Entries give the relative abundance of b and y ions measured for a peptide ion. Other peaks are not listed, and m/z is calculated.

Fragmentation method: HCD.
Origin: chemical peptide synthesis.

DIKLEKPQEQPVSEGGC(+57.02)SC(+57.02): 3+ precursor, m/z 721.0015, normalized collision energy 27
179.048 <999> (y1),
229.118 <40> (b2),
266.081 <949> (y2),
357.213 <40> (b3),
426.111 <150> (y3),
470.297 <80> (b4),
483.133 <30> (y4),
540.154 <110> (y5),
541.298 <20> (b9++),
599.340 <150> (b5),
605.327 <160> (b10++),
653.854 <40> (b11++),
669.197 <30> (y6),
703.388 <310> (b12++),
727.435 <70> (b6),
746.904 <90> (b13++),
756.229 <140> (y7),
811.425 <150> (b14++),
839.936 <110> (b15++),
868.447 <240> (b16++),
948.462 <160> (b17++),
952.350 <80> (y9),
991.978 <130> (b18++),
1209.647 <130> (b10),
1405.769 <40> (b12)

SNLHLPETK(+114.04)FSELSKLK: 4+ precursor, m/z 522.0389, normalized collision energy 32
147.113 <929> (y1),
159.113 <90> (y4+++),
202.082 <509> (b2),
238.166 <130> (y4++),
260.197 <579> (y2),
294.708 <210> (y5++),
388.292 <220> (y3),
402.745 <140> (y7++),
452.225 <659> (b4),
475.324 <979> (y4),
476.279 <270> (y8++),
545.310 <230> (y13+++),
565.309 <999> (b5),
588.408 <799> (y5),
590.996 <160> (y14+++),
597.348 <380> (y9++),
628.691 <270> (y15+++),
647.872 <420> (y10++),
662.362 <200> (b6),
717.451 <440> (y6),
760.920 <899> (y12++),
791.405 <180> (b7),
804.483 <829> (y7),
817.462 <410> (y13++),
951.551 <559> (y8)

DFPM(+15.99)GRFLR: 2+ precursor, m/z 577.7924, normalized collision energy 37
175.119 <999> (y1),
263.103 <118> (b2),
324.701 <176> (y5++),
435.271 <176> (y3),
446.745 <235> (y7++),
520.279 <705> (y8++),
648.394 <59> (y5)

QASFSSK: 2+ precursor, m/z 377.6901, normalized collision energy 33
147.113 <569> (y1),
200.103 <40> (b2),
234.145 <549> (y2),
234.626 <30> (y4++),
278.142 <30> (y5++),
321.177 <999> (y3),
468.245 <300> (y4),
555.277 <509> (y5),
608.267 <60> (b6),
626.314 <110> (y6)

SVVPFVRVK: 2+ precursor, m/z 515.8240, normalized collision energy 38
147.113 <20> (y1),
187.108 <529> (b2),
286.176 <20> (b3),
373.240 <330> (y6++),
402.282 <30> (y3),
422.774 <10> (y7++),
501.351 <110> (y4),
648.419 <260> (y5),
745.472 <999> (y6),
844.540 <130> (y7)

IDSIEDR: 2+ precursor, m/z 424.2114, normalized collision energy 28
175.119 <120> (y1),
229.118 <310> (b2),
290.146 <110> (y2),
316.150 <50> (b3),
419.188 <230> (y3),
532.273 <120> (y4),
619.305 <999> (y5),
734.332 <929> (y6)

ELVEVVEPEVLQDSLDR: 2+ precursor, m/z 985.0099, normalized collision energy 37
175.119 <280> (y1),
243.134 <360> (b2),
290.146 <30> (y2),
342.202 <190> (b3),
403.230 <20> (y3),
471.245 <190> (b4),
490.262 <400> (y4),
570.313 <80> (b5),
605.289 <60> (y5),
733.348 <60> (y6),
846.432 <80> (y7),
945.500 <120> (y8),
1074.543 <40> (y9),
1171.595 <999> (y10),
1300.638 <330> (y11),
1399.706 <380> (y12),
1498.775 <110> (y13),
1627.817 <70> (y14),
1726.886 <20> (y15)

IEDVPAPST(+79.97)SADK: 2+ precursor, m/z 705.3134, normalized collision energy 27
147.113 <20> (y1),
243.134 <190> (b2),
358.161 <609> (b3),
420.209 <20> (y4),
457.229 <170> (b4),
477.202 <110> (y9++),
526.737 <10> (y10++),
554.282 <10> (b5),
785.308 <140> (y7),
953.398 <999> (y9),
1052.466 <50> (y10),
1167.493 <120> (y11),
1296.536 <10> (y12)

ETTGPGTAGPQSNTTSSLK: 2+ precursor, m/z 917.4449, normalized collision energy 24
147.113 <60> (y1),
231.098 <10> (b2),
260.197 <40> (y2),
347.229 <70> (y3),
389.167 <40> (b4),
434.261 <80> (y4),
535.309 <70> (y5),
543.241 <40> (b6),
636.356 <70> (y6),
644.289 <120> (b7),
646.328 <20> (y13++),
715.326 <200> (b8),
723.365 <919> (y15++),
750.399 <70> (y7),
751.876 <769> (y16++),
772.347 <80> (b9),
802.400 <589> (y17++),
837.431 <110> (y8),
852.924 <50> (y18++),
965.490 <20> (y9),
997.458 <30> (b11),
1062.543 <360> (y10),
1119.564 <999> (y11),
1190.601 <519> (y12),
1198.533 <20> (b13),
1291.649 <110> (y13),
1299.581 <10> (b14),
1348.670 <60> (y14),
1400.629 <10> (b15),
1445.723 <130> (y15),
1502.745 <40> (y16),
1603.792 <10> (y17),
1687.777 <10> (b18)

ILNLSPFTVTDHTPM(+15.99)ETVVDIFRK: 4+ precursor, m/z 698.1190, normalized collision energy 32
147.113 <130> (y1),
227.175 <999> (b2),
282.187 <72> (y4++),
303.214 <58> (y2),
341.218 <869> (b3),
389.235 <130> (y6++),
450.282 <174> (y3),
454.302 <101> (b4),
489.293 <43> (y8++),
541.334 <87> (b5),
563.366 <478> (y4),
675.858 <521> (y11++),
678.393 <565> (y5),
718.030 <101> (y18+++),
726.382 <58> (y12++),
750.381 <796> (y19+++),
777.462 <796> (y6),
779.391 <405> (y20+++),
794.911 <217> (y13++),
852.425 <188> (y14++),
876.530 <232> (y7),
902.949 <391> (y15++),
952.483 <319> (y16++),
977.578 <188> (y8),
1003.007 <521> (y17++),
1076.541 <246> (y18++),
1106.620 <116> (y9),
1125.067 <898> (y19++),
1168.583 <536> (y20++),
1170.593 <43> (b21++),
1225.125 <43> (y21++),
1350.709 <290> (y11),
1451.756 <58> (y12)

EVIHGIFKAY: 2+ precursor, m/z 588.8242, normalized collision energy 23
182.081 <180> (y1),
229.118 <260> (b2),
253.118 <380> (y2),
342.202 <60> (b3),
381.213 <110> (y3),
418.227 <420> (y7++),
462.769 <140> (b8++),
474.769 <430> (y8++),
479.261 <280> (b4),
498.287 <999> (b9++),
524.303 <50> (y9++),
528.282 <140> (y4),
536.283 <70> (b5),
641.366 <50> (y5),
649.367 <190> (b6),
698.387 <380> (y6),
796.435 <220> (b7),
835.446 <290> (y7),
924.530 <250> (b8),
948.530 <90> (y8),
995.567 <30> (b9)

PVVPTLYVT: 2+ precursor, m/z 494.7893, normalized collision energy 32
120.066 <559> (y1),
197.128 <509> (b2),
219.134 <320> (y2),
296.197 <450> (b3),
393.250 <80> (b4),
494.297 <170> (b5),
495.281 <50> (y4),
607.381 <999> (b6),
770.445 <500> (b7)